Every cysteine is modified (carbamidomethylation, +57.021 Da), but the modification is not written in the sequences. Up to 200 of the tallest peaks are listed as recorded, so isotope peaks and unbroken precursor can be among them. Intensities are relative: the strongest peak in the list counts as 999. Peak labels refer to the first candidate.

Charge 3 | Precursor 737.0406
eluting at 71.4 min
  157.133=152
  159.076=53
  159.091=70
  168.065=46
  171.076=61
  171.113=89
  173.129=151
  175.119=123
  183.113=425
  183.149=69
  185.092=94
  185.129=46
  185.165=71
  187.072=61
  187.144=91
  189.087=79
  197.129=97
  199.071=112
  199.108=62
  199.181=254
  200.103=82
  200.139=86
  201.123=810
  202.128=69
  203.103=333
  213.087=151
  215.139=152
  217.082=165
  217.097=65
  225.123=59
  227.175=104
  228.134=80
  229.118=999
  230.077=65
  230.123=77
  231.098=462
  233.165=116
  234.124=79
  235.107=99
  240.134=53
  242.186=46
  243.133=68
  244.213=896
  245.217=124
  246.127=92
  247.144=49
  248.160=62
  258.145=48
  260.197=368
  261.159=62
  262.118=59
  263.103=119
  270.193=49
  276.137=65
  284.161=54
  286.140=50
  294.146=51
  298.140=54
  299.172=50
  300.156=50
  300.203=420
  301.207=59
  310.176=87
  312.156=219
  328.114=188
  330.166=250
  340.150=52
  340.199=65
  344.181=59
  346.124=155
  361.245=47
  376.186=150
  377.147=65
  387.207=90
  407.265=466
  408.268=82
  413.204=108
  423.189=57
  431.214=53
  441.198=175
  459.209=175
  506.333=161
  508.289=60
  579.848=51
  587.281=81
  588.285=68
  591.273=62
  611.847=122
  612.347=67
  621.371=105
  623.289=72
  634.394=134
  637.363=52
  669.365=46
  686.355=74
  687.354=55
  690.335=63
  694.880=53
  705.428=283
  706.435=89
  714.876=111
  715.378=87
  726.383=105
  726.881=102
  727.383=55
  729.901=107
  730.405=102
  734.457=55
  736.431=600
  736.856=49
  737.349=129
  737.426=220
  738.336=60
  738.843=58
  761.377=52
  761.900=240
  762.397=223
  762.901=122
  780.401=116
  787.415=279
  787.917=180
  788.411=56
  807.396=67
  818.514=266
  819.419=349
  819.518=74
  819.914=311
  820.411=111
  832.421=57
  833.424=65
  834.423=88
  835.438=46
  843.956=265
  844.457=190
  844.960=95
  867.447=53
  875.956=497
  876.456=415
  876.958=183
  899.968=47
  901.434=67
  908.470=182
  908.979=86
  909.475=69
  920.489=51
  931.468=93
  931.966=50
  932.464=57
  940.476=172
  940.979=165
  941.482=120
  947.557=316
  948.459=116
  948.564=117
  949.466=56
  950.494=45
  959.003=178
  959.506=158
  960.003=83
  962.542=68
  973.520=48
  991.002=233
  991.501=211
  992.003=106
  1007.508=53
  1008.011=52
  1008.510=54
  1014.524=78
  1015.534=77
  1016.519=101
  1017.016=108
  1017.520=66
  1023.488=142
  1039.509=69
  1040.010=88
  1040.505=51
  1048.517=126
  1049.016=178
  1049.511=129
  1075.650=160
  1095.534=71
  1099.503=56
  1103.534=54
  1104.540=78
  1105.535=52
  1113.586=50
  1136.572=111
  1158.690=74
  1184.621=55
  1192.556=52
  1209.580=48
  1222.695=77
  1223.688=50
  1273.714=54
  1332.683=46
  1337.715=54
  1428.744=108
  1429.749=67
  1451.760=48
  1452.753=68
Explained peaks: y(2) 260.197, y(3) 407.265, y(4) 506.333, y(5) 634.394, y(6) 705.428, y(7) 818.514, y(8) 947.557, y(9) 1075.650, y(10) 1222.695, y(10)^2 611.847, y(11) 1337.715, y(11)^2 669.365, y(12) 1451.760, y(12)^2 726.383, y(13)^2 761.900, y(14)^2 819.419, y(15)^2 875.956, y(16)^2 940.476, y(17)^2 991.002, y(18)^2 1048.517, b(2) 229.118, b(3) 330.166, b(4) 459.209, y(2)-H2O 242.186, y(10)-CH4SO 1158.690, y(10)-CH4SO^2 579.848, y(11)-CH4SO 1273.714, y(11)-CH4SO^2 637.363, y(13)-CH4SO^2 729.901, y(14)-CH4SO^2 787.415, y(15)-CH4SO^2 843.956, y(15)-NH3^2 867.447, y(16)-H2O^2 931.468, y(17)-CH4SO^2 959.003, y(18)-CH4SO^2 1016.519, y(18)-H2O^2 1039.509, b(3)-H2O 312.156, b(4)-H2O 441.198, b(18)-NH3^2 1023.488, a(2) 201.123, a(4) 431.214, internal LA-CO 157.133, internal DA-CO 159.076, internal LA 185.129, internal DA 187.072, internal DT-CO 189.087, internal DT-H2O 199.071, internal AQ 200.103, internal QV-CO 200.139, internal TE-CO 203.103, internal TE-H2O 213.087, internal EL-CO 215.139, internal DT 217.082, internal EL-H2O 225.123, internal QV 228.134, internal ND 230.077, internal TE 231.098, internal FI-CO 233.165, internal KE-H2O 240.134, internal EL 243.133, internal VF 247.144, internal KE 258.145, internal FI 261.159, internal M(+15.99)K 276.137, internal AQV 299.172, internal LDA 300.156, internal DTE-H2O 328.114, internal TEL 344.181, internal DTE 346.124, a(2) iso1 202.128, b(2) iso1 230.123, y(3) iso1 408.268, y(10)^2 iso1 612.347, y(6) iso1 706.435, y(12)^2 iso1 726.881, y(12)^2 iso2 727.383, y(13)-CH4SO^2 iso1 730.405, y(13)^2 iso1 762.397, y(13)^2 iso2 762.901, y(14)-CH4SO^2 iso1 787.917, y(7) iso1 819.518, y(15)-CH4SO^2 iso1 844.457, y(15)-CH4SO^2 iso2 844.960, y(15)^2 iso1 876.456, y(15)^2 iso2 876.958, y(16)-H2O^2 iso1 931.966, y(16)-H2O^2 iso2 932.464, y(16)^2 iso1 940.979, y(16)^2 iso2 941.482, y(8) iso1 948.564, y(17)-CH4SO^2 iso1 959.506, y(17)-CH4SO^2 iso2 960.003, y(17)^2 iso1 991.501, y(17)^2 iso2 992.003, y(18)-CH4SO^2 iso1 1017.016, y(18)-CH4SO^2 iso2 1017.520, y(18)-H2O^2 iso1 1040.010, y(18)-H2O^2 iso2 1040.505, y(18)^2 iso1 1049.016, y(18)^2 iso2 1049.511, y(12) iso1 1452.753
Best match: LDTELDANDM(+15.99)KELAQVFIK
Match probability: 99%
Chemical formula: C96H157N23O34S; Theoretical neutral mass: 2208.0984 Da; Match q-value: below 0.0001; Measured neutral mass: 2208.100 Da; Order not shown by the fragments: I18-K19
Probable second peptide in the scan: FDNFNFVNYYK [z=2] - b(2) 263.103, y(2) 310.176, b(3) 377.147, y(4) 587.281, y(5) 686.355, y(6) 833.424

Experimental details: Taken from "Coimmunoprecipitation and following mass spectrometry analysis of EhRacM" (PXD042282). The sample derives from Entamoeba histolytica HM-1:IMSS. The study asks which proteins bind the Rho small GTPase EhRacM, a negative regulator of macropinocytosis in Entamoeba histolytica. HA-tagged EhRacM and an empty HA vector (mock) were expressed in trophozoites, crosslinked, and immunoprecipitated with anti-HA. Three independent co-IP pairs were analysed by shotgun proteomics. Sample conditions: strain: HM-1:IMSS; material: trophozoites; genotype: empty vector (pEhEx-HA mock); treatment: DSP crosslinking; medium: BIS medium; extract: anti-HA co-immunoprecipitation eluate. Enzyme: trypsin. MS instrument: Orbitrap Fusion Lumos.